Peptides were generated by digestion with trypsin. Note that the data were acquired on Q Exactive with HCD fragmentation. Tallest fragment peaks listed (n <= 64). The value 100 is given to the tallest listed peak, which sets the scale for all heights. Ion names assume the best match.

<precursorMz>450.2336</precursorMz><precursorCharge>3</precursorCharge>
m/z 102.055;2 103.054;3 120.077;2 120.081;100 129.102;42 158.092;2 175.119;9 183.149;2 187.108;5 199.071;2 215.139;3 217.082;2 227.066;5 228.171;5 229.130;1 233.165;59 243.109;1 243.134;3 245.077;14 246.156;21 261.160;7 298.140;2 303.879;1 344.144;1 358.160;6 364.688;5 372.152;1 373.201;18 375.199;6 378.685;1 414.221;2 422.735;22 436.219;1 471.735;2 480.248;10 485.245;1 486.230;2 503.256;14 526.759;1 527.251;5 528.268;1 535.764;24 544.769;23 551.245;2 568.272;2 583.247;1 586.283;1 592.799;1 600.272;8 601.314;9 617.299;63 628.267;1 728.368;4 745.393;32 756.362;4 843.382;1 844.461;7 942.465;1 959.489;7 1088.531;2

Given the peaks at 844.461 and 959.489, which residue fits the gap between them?
The match is aspartate (D): gap 115.028, residue mass 115.027.

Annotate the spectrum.
175.12: y1 +R; 246.16: y2 +A; 375.20: y3 +E; 503.26: y4 +Q; 617.30: y5 +N; 745.39: y6 +K; 373.20: y6^2; 844.46: y7 +V; 422.74: y7^2; 959.49: y8 +D; 480.25: y8^2; 1088.53: y9 +E; 544.77: y9^2; 601.31: y10^2 +I; 261.16: b2 +FI; 158.09: y1-17; 229.13: y2-17; 485.25: y4-18; 486.23: y4-17; 600.27: y5-17; 728.37: y6-17; 364.69: y6-17^2; 414.22: y7-17^2; 942.47: y8-17; 471.74: y8-17^2; 535.76: y9-18^2; 592.80: y10-17^2; 586.28: b5-18; 233.17: a2; 215.14: IE-28 internal; 217.08: ED-28 internal; 227.07: ED-18 internal; 228.17: VK internal; 243.11: NQ internal; 243.13: IE internal; 245.08: ED internal; 344.14: EDV internal; 358.16: IED internal; 372.15: NQE internal; 102.06: Imm-E; 120.08: Imm-F

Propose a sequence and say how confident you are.
FIEDVKNQEAR (confidence 99%)

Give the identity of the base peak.
The peak at m/z 120.081 is Imm-F: the immonium ion of phenylalanine.